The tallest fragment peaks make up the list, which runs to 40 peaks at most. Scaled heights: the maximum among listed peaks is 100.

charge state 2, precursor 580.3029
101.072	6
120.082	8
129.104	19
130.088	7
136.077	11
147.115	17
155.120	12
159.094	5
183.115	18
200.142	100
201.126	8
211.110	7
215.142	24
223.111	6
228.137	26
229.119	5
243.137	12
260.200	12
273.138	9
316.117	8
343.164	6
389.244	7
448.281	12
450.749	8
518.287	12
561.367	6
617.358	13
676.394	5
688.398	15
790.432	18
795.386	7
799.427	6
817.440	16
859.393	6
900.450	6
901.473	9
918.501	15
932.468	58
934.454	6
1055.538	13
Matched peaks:
200.14 a2
932.47 y8
228.14 b2
215.14 int EL-CO
129.10 y1-H2O
147.12 y1
817.44 y7
688.40 y6
617.36 y5
243.14 int EL
260.20 y2
518.29 y4
316.12 int DEA
201.13 int LD-CO
389.24 y3
211.11 b2-NH3
130.09 y1-NH3
799.43 y7-H2O
343.16 b3
229.12 int LD
Rank 1: NLDEAVEELK
Probability: 99%
Not ruled out: none in contention
Precursor error: +12.4 ppm
Intensity explained: 67%
Source protein: Large ribosomal subunit protein uL5 (rplE, A0AB35G0G1)
Protein positions: 50-59
Taxon: Leuconostoc gelidum
Measured neutral mass: 1158.591 Da
Order not fixed by the main ion series: N1-L2

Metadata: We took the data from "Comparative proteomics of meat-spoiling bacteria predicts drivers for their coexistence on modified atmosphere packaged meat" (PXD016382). The sample: material: bacterial cells; medium: meat simulation medium; time: exponential growth phase. Protein cleavage by trypsin. Instrument: Q Exactive HF-X, HCD.